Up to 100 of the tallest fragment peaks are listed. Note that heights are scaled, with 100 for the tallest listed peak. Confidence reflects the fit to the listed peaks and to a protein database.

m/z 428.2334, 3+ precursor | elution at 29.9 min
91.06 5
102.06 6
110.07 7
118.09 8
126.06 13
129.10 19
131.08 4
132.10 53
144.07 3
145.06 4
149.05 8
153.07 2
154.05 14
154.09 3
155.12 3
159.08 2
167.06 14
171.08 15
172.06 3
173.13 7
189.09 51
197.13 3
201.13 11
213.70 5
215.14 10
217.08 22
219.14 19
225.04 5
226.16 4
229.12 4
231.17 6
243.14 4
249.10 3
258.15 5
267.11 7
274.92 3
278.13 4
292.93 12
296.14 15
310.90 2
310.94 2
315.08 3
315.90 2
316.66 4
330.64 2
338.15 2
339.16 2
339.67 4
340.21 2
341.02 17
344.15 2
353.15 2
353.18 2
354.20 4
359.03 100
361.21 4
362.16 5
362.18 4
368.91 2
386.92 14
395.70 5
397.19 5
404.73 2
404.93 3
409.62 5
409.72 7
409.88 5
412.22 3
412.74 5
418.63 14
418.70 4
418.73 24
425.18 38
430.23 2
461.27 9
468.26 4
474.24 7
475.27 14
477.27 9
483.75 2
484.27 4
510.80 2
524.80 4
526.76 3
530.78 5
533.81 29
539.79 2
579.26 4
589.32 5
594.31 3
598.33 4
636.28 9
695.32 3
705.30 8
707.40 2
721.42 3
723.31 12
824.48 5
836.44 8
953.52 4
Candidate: SEIEGRHKDIV (almost certain)
Formula: C54H91N17O19
Calculated mass: 1281.6677 Da
Error: +8.3 ppm
Intensity explained: 20%
Cleavages seen: 6 of 10
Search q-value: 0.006
Species: Homo sapiens
Precursor neutral mass: 1281.678 Da
Residues the ladder does not order: G5-D9
Annotation: immonium E (102.06) | immonium H (110.07) | y1 (118.09) | a2 (189.09) | b2 (217.08) | y2 (231.17) | y7(2+) (412.74) | y8-H2O(2+) (468.26) | y8(2+) (477.27) | y9-H2O(2+) (524.80) | b9(2+) (526.76) | y9(2+) (533.81) | y10-H2O(2+) (589.32) | y10(2+) (598.33) | y7 (824.48) | y8 (953.52)

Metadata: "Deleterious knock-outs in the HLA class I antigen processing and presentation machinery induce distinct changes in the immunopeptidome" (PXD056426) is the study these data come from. Species of origin: Homo sapiens. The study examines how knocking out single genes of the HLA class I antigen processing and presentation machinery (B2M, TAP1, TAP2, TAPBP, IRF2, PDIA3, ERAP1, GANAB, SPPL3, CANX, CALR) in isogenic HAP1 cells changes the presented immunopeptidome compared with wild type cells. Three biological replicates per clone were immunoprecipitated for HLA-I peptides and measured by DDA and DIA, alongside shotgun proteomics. No protease step here; the peptides were measured undigested. Note that the data were acquired on Q Exactive HF with HCD fragmentation.